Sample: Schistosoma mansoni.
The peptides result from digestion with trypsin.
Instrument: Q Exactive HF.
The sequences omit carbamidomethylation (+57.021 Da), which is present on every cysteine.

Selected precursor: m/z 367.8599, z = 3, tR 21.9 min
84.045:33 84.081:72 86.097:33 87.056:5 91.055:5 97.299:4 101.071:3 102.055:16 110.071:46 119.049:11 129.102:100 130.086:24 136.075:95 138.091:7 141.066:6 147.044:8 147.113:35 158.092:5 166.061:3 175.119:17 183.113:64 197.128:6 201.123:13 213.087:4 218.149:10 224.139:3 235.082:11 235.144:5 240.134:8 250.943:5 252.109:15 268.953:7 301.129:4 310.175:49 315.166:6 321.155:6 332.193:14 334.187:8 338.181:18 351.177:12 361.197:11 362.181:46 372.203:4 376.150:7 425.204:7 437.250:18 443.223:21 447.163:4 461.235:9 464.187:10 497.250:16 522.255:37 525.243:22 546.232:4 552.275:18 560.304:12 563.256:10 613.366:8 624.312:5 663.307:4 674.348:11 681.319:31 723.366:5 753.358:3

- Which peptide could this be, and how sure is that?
  QIHYVENAK [0.99]

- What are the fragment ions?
  129.102	y1-H2O
136.075	Imm-Y
84.081	Imm-K-NH3
110.071	Imm-H
147.113	y1
86.097	Imm-L/I
84.045	Imm-E-H2O
130.086	y1-NH3
525.243	b4-NH3
443.223	y4-H2O
102.055	Imm-E
332.193	y3
201.123	y2-NH3
560.304	y5
361.197	b3-H2O
218.149	y2
461.235	y4
315.166	y3-NH3
624.312	b5-NH3
723.366	y6
87.056	Imm-N
101.071	a1
753.358	b6-NH3
224.139	b2-H2O

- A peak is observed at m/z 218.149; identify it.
  The peak at m/z 218.149 is assigned to y2, which represents the last 2 residues (AK), charge 1+.

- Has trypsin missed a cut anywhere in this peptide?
  Zero missed sites.

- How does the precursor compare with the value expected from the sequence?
  Calc. m/z 367.8611, error -3.3 ppm.